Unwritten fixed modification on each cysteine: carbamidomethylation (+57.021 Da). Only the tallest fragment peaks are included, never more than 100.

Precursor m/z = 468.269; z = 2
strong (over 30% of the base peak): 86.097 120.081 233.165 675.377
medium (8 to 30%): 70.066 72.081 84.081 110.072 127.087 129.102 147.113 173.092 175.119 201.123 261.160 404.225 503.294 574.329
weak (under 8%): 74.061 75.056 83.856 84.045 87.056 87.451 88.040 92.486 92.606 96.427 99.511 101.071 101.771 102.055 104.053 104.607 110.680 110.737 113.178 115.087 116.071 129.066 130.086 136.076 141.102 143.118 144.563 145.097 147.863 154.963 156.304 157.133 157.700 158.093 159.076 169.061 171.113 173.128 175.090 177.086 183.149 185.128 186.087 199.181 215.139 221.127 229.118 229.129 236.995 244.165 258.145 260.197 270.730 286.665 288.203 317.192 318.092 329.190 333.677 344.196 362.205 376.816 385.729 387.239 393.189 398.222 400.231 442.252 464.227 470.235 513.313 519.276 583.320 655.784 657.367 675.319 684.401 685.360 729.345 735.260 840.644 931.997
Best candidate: FLTAVSAAR (99%)
Mods: none
Molecular formula: C42H70N12O12
Matched intensity: 60%
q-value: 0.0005
From protein: Kynurenine/alpha-aminoadipate aminotransferase, mitochondrial (aadat, A0A8C4F2Q4)
Location: 33-41
Taxon: Dicentrarchus labrax
Measured neutral mass: 934.523 Da
Ion assignments: immonium V = 72.081, immonium T = 74.061, immonium L/I = 86.097, immonium F = 120.081, int AV-CO = 143.118, int TA-CO = 145.097, y1-NH3 = 158.093, int SA = 159.076, int AV = 171.113, int TA = 173.092, y1 = 175.119, int LT = 215.139, y2-NH3 = 229.129, a2 = 233.165, int AVS = 258.145, b2 = 261.160, y3 = 317.192, y7-H2O++ = 329.190, b3-H2O = 344.196, b3 = 362.205, y8-H2O++ = 385.729, y4 = 404.225, y5 = 503.294, y6 = 574.329, y7-H2O = 657.367, y7 = 675.377

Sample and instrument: The sample is from Dicentrarchus labrax. The sample: material: liver; time: 85 days of feeding. The proteins were cleaved with trypsin. The mass spectrometer was Q Exactive.